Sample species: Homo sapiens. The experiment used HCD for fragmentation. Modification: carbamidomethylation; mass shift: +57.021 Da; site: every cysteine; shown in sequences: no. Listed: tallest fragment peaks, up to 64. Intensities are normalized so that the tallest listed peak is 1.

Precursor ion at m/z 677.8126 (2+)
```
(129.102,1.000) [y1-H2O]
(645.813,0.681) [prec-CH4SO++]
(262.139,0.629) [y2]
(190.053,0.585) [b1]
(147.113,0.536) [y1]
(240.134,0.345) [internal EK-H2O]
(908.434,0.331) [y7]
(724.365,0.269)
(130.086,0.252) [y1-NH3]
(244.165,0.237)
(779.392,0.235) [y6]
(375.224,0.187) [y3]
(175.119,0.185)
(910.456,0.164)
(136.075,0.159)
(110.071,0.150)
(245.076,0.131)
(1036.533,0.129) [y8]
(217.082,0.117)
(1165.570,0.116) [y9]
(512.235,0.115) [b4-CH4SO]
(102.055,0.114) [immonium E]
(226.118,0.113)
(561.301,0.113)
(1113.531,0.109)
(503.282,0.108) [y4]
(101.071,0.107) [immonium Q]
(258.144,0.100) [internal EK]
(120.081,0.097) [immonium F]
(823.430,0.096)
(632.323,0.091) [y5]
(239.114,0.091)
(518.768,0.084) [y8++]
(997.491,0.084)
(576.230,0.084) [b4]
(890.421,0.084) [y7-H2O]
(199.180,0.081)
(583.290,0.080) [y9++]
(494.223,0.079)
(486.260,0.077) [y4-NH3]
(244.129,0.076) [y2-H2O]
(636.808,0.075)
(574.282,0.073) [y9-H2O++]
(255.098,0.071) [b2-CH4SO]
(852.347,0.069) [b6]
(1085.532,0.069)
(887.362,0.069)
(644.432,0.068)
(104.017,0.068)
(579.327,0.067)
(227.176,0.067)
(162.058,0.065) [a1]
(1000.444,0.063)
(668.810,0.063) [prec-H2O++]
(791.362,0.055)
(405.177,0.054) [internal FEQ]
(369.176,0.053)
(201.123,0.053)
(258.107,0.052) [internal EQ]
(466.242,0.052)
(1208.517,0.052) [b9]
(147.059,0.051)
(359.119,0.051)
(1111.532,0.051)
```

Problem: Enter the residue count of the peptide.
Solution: A total of 10 residues.

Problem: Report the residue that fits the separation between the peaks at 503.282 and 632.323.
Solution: The gap amounts to 129.041; the matching residue is glutamate (E) at residue mass 129.043.

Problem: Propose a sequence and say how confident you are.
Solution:
- [Acetyl]-M[Oxidation]EKEFEQIDK - 99%

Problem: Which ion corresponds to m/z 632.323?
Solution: m/z 632.323 represents y5, namely the last 5 residues (EQIDK), charge 1+.

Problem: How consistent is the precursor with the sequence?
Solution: The calculated m/z equals 677.8134; accordingly, the error equals -1.2 ppm.

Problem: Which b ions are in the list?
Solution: b1, b4, b6 and b9.

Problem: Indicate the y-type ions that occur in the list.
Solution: y1, y2, y3, y4, y5, y6, y7, y8 and y9.